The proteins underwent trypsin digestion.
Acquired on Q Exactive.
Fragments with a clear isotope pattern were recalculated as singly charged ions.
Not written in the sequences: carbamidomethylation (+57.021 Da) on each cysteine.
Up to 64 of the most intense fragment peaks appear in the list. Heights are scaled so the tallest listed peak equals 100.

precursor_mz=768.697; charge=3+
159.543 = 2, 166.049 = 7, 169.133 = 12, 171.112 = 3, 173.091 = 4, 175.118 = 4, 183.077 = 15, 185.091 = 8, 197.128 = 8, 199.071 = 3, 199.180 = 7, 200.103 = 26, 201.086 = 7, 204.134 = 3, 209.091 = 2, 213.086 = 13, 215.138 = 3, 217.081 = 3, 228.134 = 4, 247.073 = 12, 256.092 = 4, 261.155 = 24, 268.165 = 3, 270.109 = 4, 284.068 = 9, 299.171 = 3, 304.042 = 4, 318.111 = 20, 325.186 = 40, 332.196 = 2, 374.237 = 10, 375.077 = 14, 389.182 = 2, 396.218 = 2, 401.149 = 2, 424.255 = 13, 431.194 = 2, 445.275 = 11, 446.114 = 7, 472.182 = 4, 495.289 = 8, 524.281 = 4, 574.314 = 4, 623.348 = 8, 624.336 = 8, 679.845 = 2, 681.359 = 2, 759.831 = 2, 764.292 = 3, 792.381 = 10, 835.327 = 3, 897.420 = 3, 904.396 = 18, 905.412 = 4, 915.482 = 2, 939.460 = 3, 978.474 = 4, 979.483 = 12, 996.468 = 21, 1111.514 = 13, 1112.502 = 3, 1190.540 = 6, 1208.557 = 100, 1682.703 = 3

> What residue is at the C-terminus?
K = lysine.

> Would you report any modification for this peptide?
Yes, the peptide carries dioxidation on W16.

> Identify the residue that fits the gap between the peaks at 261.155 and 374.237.
A difference of 113.082 is observed; it matches leucine or isoleucine (L/I), residue mass 113.084.

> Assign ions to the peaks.
204.134 y(2) +GK | 261.155 y(3) +G | 374.237 y(4) +L | 445.275 y(5) +A | 574.314 y(6) +E | 792.381 y(7) +W[+31.9898] | 939.460 y(8) +F | 996.468 y(9) +G | 1111.514 y(10) +D | 1208.557 y(11) +P | 200.103 b(2) +AQ | 396.218 b(4) +PV | 524.281 b(5) +Q | 623.348 b(6) +V | 978.474 y(9)-H2O | 1190.540 y(11)-H2O | 183.077 b(2)-NH3 | 169.133 PV-CO internal | 171.112 VA internal | 173.091 AE-CO internal | 185.091 PD-CO internal | 197.128 PV internal | 199.071 SE-H2O internal | 201.086 AE internal | 213.086 PD internal | 217.081 SE internal | 228.134 VQ internal | 270.109 PDG internal | 299.171 QVA internal | 325.186 QPV internal | 424.255 PVQV internal | 495.289 PVQVA internal | 624.336 PVQVAE internal

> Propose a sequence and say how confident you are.
- AQPVQVAEGSEPDGFW[+31.9898]EALGGK (probable)

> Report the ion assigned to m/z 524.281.
The annotation at m/z 524.281 is b(5), which stands for the first 5 residues (AQPVQ), charge 1+.

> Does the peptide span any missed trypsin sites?
No.

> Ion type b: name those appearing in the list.
b2, b4, b5 and b6.

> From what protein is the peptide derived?
Gelsolin (GSN, P06396), residues 627 to 648.